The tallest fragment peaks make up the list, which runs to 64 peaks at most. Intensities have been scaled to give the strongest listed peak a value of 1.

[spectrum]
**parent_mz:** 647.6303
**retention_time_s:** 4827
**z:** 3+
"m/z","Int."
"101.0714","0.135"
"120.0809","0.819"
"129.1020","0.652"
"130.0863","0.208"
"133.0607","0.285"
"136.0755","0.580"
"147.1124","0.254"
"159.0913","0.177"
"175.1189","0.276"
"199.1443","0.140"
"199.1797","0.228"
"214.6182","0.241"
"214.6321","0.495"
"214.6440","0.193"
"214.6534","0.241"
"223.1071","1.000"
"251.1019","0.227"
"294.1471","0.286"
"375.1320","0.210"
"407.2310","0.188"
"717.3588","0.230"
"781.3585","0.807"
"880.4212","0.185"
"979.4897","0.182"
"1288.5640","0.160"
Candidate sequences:
1. SYFSQYGEVVDC[Carbamidomethyl]VIM[Oxidation]K (fairly confident)
Elemental formula: C86H129N19O28S2
Calculated monoisotopic mass: 1939.8696 Da
Bond coverage: 7 of 15
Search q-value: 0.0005
Organism: Mus musculus
Measured neutral mass: 1939.869 Da
Residues whose order the peaks leave open: S1-Y2, F3-E8, D11-V13
Annotation: 147.1124 = y1; 294.1471 = y2; 407.2310 = y3; 781.3585 = y6; 880.4212 = y7; 979.4897 = y8; 251.1019 = b2; 129.1020 = y1-H2O; 130.0863 = y1-NH3; 717.3588 = y6-CH4SO; 223.1071 = a2; 199.1443 = internal VV; 375.1320 = internal VDC[Carbamidomethyl]; 101.0714 = Imm-Q; 120.0809 = Imm-F; 136.0755 = Imm-Y

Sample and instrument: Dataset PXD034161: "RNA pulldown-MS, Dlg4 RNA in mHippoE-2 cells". The biological source of the sample is Mus musculus. Sample details: strain: mHippoE-2; material: hippocampal cell line lysate; extract: RNA pulldown, streptavidin-agarose, biotin elution. The peptides result from digestion with trypsin. MS/MS acquired on Q Exactive HF.